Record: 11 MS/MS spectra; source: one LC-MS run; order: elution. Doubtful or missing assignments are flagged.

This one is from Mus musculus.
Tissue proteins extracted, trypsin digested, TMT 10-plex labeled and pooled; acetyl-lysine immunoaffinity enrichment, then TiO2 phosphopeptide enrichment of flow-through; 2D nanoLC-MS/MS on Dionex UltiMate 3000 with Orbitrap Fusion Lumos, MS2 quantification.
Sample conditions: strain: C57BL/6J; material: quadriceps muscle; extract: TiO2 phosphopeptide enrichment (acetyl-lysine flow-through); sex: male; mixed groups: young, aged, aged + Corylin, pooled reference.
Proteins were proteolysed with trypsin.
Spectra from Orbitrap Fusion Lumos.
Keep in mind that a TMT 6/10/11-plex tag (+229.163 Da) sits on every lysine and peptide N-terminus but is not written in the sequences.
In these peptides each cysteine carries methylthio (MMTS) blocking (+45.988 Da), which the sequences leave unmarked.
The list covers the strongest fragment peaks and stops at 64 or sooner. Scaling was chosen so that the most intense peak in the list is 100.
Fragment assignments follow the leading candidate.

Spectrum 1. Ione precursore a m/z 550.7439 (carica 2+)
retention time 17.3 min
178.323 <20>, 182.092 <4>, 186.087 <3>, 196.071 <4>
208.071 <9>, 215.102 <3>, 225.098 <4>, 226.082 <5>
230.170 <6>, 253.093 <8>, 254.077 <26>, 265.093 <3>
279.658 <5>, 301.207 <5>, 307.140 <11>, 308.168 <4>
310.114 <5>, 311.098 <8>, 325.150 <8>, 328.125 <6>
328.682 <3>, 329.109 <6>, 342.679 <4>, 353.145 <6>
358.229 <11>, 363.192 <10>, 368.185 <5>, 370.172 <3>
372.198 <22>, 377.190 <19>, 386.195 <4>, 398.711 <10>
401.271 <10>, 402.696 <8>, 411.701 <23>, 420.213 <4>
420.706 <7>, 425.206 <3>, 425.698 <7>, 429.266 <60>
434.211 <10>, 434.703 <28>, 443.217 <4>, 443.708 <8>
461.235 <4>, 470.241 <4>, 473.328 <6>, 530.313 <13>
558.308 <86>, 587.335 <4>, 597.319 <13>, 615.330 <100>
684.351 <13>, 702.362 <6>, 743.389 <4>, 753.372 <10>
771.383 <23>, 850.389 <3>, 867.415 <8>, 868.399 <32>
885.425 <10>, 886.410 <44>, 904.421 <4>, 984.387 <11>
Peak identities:
* 301.207 = b1+ +A
* 358.229 = b2+ +G
* 429.266 = b3+ +A
* 558.308 = b4+ +E
* 615.330 = b5+ +G
* 702.362 = b6+ +S
* 215.102 = y2-NH3+
* 597.319 = b5-H2O+
* 684.351 = b6-H2O+
* 771.383 = b7-H3PO4+
* 885.425 = b8-H3PO4+
* 401.271 = a3+
* 530.313 = a4+
* 587.335 = a5+
* 230.170 = intact tag
Likeliest peptide: AGAEGSS(+79.97)NV
Estimated probability: 0.85
Alternatives: AGAEGS(+79.97)SNV [0.15]
These differ only in where the modification sits.

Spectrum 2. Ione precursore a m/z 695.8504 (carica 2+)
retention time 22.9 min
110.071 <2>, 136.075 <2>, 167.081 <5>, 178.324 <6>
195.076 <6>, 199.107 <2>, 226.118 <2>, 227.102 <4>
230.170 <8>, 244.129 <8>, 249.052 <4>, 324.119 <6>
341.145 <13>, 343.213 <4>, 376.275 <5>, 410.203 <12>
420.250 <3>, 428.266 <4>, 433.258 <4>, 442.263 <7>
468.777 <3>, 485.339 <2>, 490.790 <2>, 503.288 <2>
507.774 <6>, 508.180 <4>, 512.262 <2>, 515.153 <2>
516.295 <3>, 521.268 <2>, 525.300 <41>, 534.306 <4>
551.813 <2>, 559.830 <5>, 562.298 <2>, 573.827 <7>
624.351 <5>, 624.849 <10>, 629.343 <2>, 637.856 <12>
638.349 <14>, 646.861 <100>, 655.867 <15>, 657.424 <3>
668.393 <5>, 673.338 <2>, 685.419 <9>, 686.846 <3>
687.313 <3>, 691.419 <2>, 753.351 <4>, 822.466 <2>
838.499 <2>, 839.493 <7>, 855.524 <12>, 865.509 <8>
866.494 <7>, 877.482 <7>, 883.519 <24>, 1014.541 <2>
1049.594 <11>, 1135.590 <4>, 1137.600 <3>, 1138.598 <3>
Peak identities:
* 244.129 = y2+ +PQ
* 508.180 = y4+ +PS(+79.97)
* 485.339 = b2+ +VR
* 685.419 = b4+ +AE
* 883.519 = b6+ +PT
* 442.263 = b6++
* 490.790 = b7++ +P
* 226.118 = y2-H2O+
* 227.102 = y2-NH3+
* 410.203 = y4-H3PO4+
* 668.393 = b4-NH3+
* 865.509 = b6-H2O+
* 866.494 = b6-NH3+
* 433.258 = b6-H2O++
* 1049.594 = b8-H3PO4+
* 525.300 = b8-H3PO4++
* 573.827 = b9-H3PO4++
* 657.424 = a4+
* 855.524 = a6+
* 646.861 = precursor-H3PO4++
* 686.846 = precursor-H2O++
* 199.107 = internal PT
* 230.170 = intact tag
Likeliest peptide: VRAEPTPS(+79.97)PQ
Estimated probability: 0.99

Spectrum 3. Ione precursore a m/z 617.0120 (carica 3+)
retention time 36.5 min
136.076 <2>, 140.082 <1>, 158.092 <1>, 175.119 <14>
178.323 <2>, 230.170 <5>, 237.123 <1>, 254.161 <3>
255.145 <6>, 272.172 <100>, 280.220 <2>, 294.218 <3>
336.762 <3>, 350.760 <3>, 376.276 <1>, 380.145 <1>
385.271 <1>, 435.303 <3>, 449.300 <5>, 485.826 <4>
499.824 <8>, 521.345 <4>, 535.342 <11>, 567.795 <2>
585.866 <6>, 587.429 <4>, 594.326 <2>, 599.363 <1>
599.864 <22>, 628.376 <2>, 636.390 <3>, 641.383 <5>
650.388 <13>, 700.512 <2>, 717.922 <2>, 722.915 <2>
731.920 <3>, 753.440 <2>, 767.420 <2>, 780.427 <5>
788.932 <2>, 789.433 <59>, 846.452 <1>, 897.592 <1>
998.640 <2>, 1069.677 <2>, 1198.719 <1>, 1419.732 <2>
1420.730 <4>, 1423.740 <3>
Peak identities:
* 175.119 = y1+ +R
* 272.172 = y2+ +P
* 587.429 = b1+ +K
* 294.218 = b1++
* 700.512 = b2+ +I
* 350.760 = b2++
* 1198.719 = b7+
* 599.864 = b7++
* 650.388 = b8++ +T
* 731.920 = b9++ +Y
* 789.433 = b10++ +D
* 158.092 = y1-NH3+
* 254.161 = y2-H2O+
* 255.145 = y2-NH3+
* 385.271 = b3-H2O++
* 897.592 = b4-H2O+
* 449.300 = b4-H2O++
* 998.640 = b5-H2O+
* 499.824 = b5-H2O++
* 1069.677 = b6-H2O+
* 535.342 = b6-H2O++
* 641.383 = b8-H2O++
* 722.915 = b9-H2O++
* 780.427 = b10-H2O++
* 380.145 = internal TYD
* 136.076 = Y immonium
* 230.170 = intact tag
Likeliest peptide: KISQTAQ(-17.03)TYDPR
Estimated probability: 0.75

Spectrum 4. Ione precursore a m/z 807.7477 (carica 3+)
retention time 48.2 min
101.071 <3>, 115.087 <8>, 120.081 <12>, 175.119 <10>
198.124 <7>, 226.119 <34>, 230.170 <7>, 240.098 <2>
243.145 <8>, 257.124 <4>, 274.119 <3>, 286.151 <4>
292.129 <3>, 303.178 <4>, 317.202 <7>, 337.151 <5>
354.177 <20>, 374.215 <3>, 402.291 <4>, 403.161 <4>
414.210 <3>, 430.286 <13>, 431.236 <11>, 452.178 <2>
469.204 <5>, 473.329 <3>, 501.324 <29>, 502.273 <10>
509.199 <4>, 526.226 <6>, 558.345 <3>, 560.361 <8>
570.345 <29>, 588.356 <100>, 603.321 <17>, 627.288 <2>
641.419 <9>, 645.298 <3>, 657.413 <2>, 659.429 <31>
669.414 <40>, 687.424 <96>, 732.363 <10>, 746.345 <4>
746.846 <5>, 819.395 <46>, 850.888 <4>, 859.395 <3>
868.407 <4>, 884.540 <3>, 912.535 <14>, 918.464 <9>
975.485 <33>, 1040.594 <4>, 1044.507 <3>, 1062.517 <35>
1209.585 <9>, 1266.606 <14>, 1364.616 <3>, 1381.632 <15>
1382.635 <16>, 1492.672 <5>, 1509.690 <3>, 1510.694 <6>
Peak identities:
* 175.119 = y1+ +R
* 303.178 = y2+ +Q
* 374.215 = y3+ +A
* 431.236 = y4+ +G
* 502.273 = y5+ +A
* 603.321 = y6+ +T
* 732.363 = y7+ +E
* 819.395 = y8+ +S
* 918.464 = y9+ +V
* 975.485 = y10+ +G
* 1062.517 = y11+ +S
* 1209.585 = y12+ +F
* 1266.606 = y13+ +G
* 1381.632 = y14+ +N(+0.98)
* 1509.690 = y15+ +Q
* 317.202 = b1+ +S
* 430.286 = b2+ +L
* 501.324 = b3+ +A
* 588.356 = b4+ +S
* 687.424 = b5+ +V
* 912.535 = b7+ +PQ
* 1040.594 = b8+ +Q
* 286.151 = y2-NH3+
* 414.210 = y4-NH3+
* 1044.507 = y11-H2O+
* 1364.616 = y14-NH3+
* 1492.672 = y15-NH3+
* 746.345 = y15-H2O++
* 859.395 = y17-NH3++
* 570.345 = b4-H2O+
* 669.414 = b5-H2O+
* 402.291 = a2+
* 473.329 = a3+
* 560.361 = a4+
* 659.429 = a5+
* 884.540 = a7+
* 198.124 = internal PQ-CO
* 226.119 = internal PQ
* 257.124 = internal QQ
* 274.119 = internal GFS-H2O
* 292.129 = internal GFS
* 354.177 = internal PQQ
* 469.204 = internal PQQN(+0.98)
* 526.226 = internal PQQN(+0.98)G
* 101.071 = Q immonium
* 120.081 = F immonium
* 230.170 = intact tag
* 746.846 = y15-H2O++ 13C
* 1382.635 = y14+ 13C
Likeliest peptide: SLASVPQQN(+0.98)GFSGVSETAGAQR
Estimated probability: 0.99

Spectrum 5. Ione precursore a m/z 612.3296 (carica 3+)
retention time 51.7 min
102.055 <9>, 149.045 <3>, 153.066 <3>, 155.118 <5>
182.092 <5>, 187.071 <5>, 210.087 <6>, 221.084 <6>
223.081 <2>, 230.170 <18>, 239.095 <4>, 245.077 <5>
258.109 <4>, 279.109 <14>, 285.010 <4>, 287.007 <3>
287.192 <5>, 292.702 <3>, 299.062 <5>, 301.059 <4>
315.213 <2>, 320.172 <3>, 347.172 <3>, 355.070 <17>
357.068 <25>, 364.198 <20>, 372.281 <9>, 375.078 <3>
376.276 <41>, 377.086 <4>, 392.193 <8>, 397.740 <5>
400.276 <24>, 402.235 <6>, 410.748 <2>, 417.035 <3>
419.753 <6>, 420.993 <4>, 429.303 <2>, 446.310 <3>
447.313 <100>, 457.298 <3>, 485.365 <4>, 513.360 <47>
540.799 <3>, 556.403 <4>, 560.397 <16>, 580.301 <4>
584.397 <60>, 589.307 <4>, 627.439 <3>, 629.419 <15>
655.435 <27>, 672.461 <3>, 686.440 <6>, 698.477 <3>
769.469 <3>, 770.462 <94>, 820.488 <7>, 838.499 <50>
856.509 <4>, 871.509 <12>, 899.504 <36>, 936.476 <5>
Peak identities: -
Likeliest peptide: unknown

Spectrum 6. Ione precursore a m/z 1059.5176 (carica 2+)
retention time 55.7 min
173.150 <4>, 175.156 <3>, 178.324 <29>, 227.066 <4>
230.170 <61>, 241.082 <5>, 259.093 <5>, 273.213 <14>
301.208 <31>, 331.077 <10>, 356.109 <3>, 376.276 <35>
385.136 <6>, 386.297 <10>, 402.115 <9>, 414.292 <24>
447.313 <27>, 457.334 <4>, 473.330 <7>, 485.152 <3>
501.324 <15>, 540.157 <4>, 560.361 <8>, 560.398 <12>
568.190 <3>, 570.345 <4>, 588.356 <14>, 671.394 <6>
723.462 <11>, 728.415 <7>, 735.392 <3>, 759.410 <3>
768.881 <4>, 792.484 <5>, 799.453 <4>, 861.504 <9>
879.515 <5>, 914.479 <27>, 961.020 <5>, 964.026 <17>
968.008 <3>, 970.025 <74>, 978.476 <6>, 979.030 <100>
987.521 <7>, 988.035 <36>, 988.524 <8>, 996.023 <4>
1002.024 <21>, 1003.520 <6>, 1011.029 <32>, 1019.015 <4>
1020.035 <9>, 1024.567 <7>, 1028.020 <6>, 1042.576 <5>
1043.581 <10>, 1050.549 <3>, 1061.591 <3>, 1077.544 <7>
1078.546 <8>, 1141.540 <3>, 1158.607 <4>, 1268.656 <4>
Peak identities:
* 376.276 = y1+ +K
* 447.313 = y2+ +A
* 560.398 = y3+ +L
* 723.462 = y4+ +Y
* 301.208 = b1+ +A
* 414.292 = b2+ +L
* 501.324 = b3+ +S
* 588.356 = b4+ +S
* 735.392 = b5+ +M(+15.99)
* 792.484 = y5-H3PO4+
* 879.515 = y6-H3PO4+
* 1042.576 = y7-H3PO4+
* 570.345 = b4-H2O+
* 671.394 = b5-CH4SO+
* 728.415 = b6-CH4SO+
* 799.453 = b7-CH4SO+
* 273.213 = a1+
* 386.297 = a2+
* 473.330 = a3+
* 560.361 = a4+
* 230.170 = intact tag
* 1043.581 = y7-H3PO4+ 13C
Likeliest peptide: ALSSM(+15.99)GANYSS(+79.97)YLAK at M+1
Estimated probability: 0.80
Alternatives: ALSSM(+15.99)GANYS(+79.97)SYLAK at M+1 [0.15]
These differ only in where the modification sits.

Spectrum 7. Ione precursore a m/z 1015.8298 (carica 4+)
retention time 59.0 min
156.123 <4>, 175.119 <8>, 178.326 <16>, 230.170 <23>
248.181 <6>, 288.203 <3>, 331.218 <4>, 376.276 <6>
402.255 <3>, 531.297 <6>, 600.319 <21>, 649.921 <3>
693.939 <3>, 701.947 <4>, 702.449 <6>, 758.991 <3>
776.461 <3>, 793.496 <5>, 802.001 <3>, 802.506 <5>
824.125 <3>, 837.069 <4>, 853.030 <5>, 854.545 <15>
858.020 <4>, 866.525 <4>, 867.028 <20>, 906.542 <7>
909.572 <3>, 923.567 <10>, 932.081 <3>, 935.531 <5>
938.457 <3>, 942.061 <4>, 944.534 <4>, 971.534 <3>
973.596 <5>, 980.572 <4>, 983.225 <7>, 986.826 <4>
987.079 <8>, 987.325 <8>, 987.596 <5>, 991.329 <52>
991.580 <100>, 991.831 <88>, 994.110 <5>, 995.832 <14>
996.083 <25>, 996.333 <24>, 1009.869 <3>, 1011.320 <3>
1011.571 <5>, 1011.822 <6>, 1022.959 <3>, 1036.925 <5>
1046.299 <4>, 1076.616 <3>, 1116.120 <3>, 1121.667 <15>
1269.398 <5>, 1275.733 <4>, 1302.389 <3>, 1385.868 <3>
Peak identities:
* 175.119 = y1+ +R
* 288.203 = y2+ +L
* 854.545 = y8+
* 649.921 = y10++ +SK
* 1385.868 = y11+ +S
* 793.496 = y13++ +SI
* 858.020 = y14++ +E
* 906.542 = y15++ +P
* 942.061 = y16++ +A
* 331.218 = b1+ +T
* 402.255 = b2+ +A
* 531.297 = b3+ +E
* 600.319 = b4-H3PO4+
* 1011.320 = precursor-NH3++++
* 230.170 = intact tag
* 1011.571 = precursor-NH3++++ 13C
* 1011.822 = precursor-NH3++++ 13C2
Likeliest peptide: TAES(+79.97)PEAKKQEPIAPESISSKPVIVTGLR at M+1
Estimated probability: 0.65
Alternatives: TAES(+79.97)PEAKKQ(+0.98)EPIAPESISSKPVIVTGLR [0.25]
A deamidated peptide is hard to tell from a heavier isotope of the unmodified one.

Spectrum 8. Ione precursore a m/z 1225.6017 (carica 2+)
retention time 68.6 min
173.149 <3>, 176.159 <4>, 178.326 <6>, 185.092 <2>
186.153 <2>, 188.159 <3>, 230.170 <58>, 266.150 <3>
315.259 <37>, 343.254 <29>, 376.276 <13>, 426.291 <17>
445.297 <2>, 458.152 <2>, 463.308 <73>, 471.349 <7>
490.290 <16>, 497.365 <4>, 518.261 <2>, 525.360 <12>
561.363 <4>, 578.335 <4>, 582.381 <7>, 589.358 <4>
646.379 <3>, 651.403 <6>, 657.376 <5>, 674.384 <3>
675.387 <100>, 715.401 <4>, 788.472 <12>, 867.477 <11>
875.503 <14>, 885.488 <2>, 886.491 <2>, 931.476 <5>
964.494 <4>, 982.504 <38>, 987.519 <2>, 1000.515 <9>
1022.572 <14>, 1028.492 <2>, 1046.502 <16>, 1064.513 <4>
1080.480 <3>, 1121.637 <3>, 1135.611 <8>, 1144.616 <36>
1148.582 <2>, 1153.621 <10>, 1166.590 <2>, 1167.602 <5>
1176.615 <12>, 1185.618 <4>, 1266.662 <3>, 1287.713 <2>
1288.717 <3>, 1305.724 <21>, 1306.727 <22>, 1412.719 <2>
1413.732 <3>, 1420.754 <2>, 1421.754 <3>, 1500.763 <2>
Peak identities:
* 376.276 = y1+ +K
* 463.308 = y2+ +S
* 578.335 = y3+ +D
* 675.387 = y4+ +P
* 788.472 = y5+ +L
* 875.503 = y6+ +S
* 1022.572 = y7+ +F
* 1121.637 = y8+ +V
* 1305.724 = y10+ +PS
* 1420.754 = y11+ +D
* 343.254 = b1+ +I
* 490.290 = b2+ +M(+15.99)
* 589.358 = b3+ +V
* 646.379 = b4+ +G
* 445.297 = y2-H2O+
* 657.376 = y4-H2O+
* 1287.713 = y10-H2O+
* 426.291 = b2-CH4SO+
* 525.360 = b3-CH4SO+
* 582.381 = b4-CH4SO+
* 715.401 = b5-H3PO4+
* 931.476 = b7-H3PO4+
* 1046.502 = b8-H3PO4+
* 1080.480 = b8-CH4SO+
* 315.259 = a1+
* 561.363 = a3+
* 185.092 = internal PS
* 518.261 = internal PSVFS
* 230.170 = intact tag
* 1288.717 = y10-H2O+ 13C
* 1306.727 = y10+ 13C
* 1421.754 = y11+ 13C
Likeliest peptide: IM(+15.99)VGS(+79.97)TDDPSVFSLPDSK at M+1
Estimated probability: 0.80
Alternatives: IM(+15.99)VGST(+79.97)DDPSVFSLPDSK at M+1 [0.20]
These differ only in where the modification sits.

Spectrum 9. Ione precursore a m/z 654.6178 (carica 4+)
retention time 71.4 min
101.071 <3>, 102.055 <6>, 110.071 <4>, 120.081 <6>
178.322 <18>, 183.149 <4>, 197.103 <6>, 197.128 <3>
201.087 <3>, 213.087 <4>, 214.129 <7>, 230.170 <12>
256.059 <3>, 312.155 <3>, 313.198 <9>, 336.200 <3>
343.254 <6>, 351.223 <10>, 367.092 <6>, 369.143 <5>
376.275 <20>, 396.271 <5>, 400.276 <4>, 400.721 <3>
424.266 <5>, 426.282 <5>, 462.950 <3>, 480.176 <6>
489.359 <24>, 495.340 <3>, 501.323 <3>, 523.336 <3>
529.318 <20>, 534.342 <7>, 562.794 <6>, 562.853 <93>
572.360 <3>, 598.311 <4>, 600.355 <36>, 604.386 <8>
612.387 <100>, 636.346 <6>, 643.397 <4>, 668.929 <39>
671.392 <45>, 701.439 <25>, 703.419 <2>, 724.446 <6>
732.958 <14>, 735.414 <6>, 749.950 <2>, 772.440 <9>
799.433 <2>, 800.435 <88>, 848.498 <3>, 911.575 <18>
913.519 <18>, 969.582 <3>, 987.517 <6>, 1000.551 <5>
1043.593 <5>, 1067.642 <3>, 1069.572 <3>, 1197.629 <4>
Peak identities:
* 376.275 = y1+ +K
* 489.359 = y2+ +I
* 604.386 = y3+ +D
* 701.439 = y4+ +P
* 351.223 = y4++
* 911.575 = y6+ +PL
* 534.342 = y7++ +R
* 562.853 = y8++ +G
* 612.387 = y9++ +V
* 668.929 = y10++ +I
* 732.958 = y11++ +Q
* 343.254 = b1+ +L
* 400.276 = b2+ +G
* 529.318 = b3+ +E
* 600.355 = b4+ +A
* 671.392 = b5+ +A
* 800.435 = b6+ +Q(+0.98)
* 913.519 = b7+ +L
* 1000.551 = b8+ +S
* 724.446 = y11-NH3++
* 501.323 = a3+
* 572.360 = a4+
* 643.397 = a5+
* 772.440 = a6+
* 201.087 = internal EA
* 213.087 = internal PD
* 214.129 = internal GR
* 313.198 = internal VGR
* 424.266 = internal GRPL
* 426.282 = internal IVGR
* 101.071 = Q immonium
* 102.055 = E immonium
* 230.170 = intact tag
Likeliest peptide: LGEAAQ(+0.98)LSCQIVGRPLPDIK at M+2
Estimated probability: 0.90

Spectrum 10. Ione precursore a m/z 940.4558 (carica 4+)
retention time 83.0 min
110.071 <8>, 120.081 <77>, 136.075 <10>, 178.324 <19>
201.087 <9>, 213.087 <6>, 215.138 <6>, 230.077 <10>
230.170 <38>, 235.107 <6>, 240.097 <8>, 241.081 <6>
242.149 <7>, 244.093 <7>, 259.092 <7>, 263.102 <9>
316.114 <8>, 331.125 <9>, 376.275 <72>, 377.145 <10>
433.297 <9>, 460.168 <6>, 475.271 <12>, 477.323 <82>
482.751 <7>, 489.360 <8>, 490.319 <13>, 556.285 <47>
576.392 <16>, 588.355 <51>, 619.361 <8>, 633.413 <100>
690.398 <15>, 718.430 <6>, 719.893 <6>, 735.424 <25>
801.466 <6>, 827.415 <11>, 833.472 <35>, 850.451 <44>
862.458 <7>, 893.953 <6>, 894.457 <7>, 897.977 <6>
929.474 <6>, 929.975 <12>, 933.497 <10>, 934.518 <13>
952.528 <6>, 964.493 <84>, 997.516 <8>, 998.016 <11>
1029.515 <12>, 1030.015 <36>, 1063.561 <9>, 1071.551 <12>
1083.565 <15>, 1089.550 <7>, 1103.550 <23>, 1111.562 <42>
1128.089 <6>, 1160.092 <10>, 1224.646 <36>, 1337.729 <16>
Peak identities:
* 376.275 = y1+ +K
* 477.323 = y2+ +T
* 576.392 = y3+ +V
* 633.413 = y4+ +G
* 952.528 = y6+ +TW(+31.99)
* 475.271 = b3+ +SGT
* 588.355 = b4+ +I
* 735.424 = b5+ +F
* 850.451 = b6+ +D
* 964.493 = b7+ +N
* 1111.562 = b8+ +F
* 1224.646 = b9+ +L
* 1337.729 = b10+ +I
* 833.472 = y5-H2O+
* 934.518 = y6-H2O+
* 1063.561 = y7-H2O+
* 1083.565 = a8+
* 201.087 = internal EA
* 215.138 = internal TI
* 230.077 = internal DN
* 235.107 = internal AY
* 241.081 = internal EE-H2O
* 244.093 = internal NE
* 259.092 = internal EE
* 263.102 = internal FD
* 316.114 = internal DEA
* 331.125 = internal TND
* 377.145 = internal FDN
* 460.168 = internal TNDE
* 120.081 = F immonium
* 136.075 = Y immonium
* 230.170 = intact tag
Likeliest peptide: SGTIFDNFLITNDEAYAEEFGNETW(+31.99)GVTK
Estimated probability: 0.40

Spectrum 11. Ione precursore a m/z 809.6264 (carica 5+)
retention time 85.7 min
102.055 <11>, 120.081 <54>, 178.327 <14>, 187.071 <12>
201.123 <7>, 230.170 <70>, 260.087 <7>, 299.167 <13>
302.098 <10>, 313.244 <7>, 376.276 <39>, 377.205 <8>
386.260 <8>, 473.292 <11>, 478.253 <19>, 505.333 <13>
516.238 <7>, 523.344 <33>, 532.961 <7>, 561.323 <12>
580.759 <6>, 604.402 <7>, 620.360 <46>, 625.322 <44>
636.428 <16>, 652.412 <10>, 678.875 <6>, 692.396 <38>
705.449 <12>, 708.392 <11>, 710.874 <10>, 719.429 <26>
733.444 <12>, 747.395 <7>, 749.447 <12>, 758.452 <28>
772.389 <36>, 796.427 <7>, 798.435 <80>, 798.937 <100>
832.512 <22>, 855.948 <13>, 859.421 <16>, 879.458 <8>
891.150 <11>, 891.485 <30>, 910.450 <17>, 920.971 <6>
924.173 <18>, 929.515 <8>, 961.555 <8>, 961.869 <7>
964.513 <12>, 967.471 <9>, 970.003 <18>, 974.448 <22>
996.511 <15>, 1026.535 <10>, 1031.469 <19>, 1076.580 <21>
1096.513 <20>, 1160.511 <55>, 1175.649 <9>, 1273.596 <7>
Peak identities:
* 376.276 = y1+ +K
* 523.344 = y2+ +F
* 636.428 = y3+ +I
* 879.458 = y4+ +Y(+79.97)
* 692.396 = y6++ +KF
* 798.435 = y8++ +PD
* 855.948 = y9++ +D
* 970.003 = y11++ +VE
* 891.150 = y15+++
* 924.173 = y16+++ +V
* 961.869 = y17+++ +L
* 377.205 = b1+ +M(+15.99)
* 478.253 = b2+ +T
* 625.322 = b3+ +F
* 772.389 = b4+ +F
* 859.421 = b5+ +S
* 974.448 = b6+ +D
* 1031.469 = b7+ +G
* 1160.511 = b8+ +E
* 1273.596 = b9+ +L
* 996.511 = b13++
* 505.333 = y2-H2O+
* 561.323 = b3-CH4SO+
* 708.392 = b4-CH4SO+
* 910.450 = b6-CH4SO+
* 967.471 = b7-CH4SO+
* 1096.513 = b8-CH4SO+
* 187.071 = internal GE
* 260.087 = internal SDG
* 302.098 = internal DGE
* 473.292 = internal KD
* 604.402 = internal VFK
* 620.360 = internal FKD
* 719.429 = internal VFKD
* 733.444 = internal FKDI
* 102.055 = E immonium
* 120.081 = F immonium
* 230.170 = intact tag
* 798.937 = y8++ 13C
* 891.485 = y15+++ 13C
Likeliest peptide: M(+15.99)TFFSDGELVFKDIVEDPDKFY(+79.97)IFK at M+1
Estimated probability: 0.99